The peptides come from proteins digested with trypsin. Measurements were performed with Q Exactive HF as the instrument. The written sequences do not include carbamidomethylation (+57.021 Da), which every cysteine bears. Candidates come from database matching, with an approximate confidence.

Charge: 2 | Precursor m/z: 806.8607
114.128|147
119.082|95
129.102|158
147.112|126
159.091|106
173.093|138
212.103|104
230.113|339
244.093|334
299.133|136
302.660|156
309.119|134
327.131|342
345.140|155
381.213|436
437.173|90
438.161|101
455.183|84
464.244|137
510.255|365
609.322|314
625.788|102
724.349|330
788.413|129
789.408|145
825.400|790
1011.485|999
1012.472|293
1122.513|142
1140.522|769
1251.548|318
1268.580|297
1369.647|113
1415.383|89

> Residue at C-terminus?
K, that is, lysine.

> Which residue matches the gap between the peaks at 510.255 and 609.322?
The gap comes to 99.067. The residue that fits is valine (V), residue mass 99.068.

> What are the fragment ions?
y1	147.112
y3	381.213
y4	510.255
y5	609.322
y6	724.349
y7	825.400
y8	1011.485
y9	1140.522
y10	1268.580
b3	244.093
b4	345.140
y1-H2O	129.102
y9-H2O	1122.513
y10-NH3	1251.548
y10-H2O^2	625.788
b4-H2O	327.131
b5-H2O	455.183
int(AT)	173.093
int(TQ-H2O)	212.103
int(TQ)	230.113
immonium W	159.091

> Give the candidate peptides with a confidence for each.
- GDATQEWTDVESFK: 0.99

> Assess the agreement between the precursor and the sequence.
Using the theoretical m/z of 806.8599, one obtains an error of +1.0 ppm.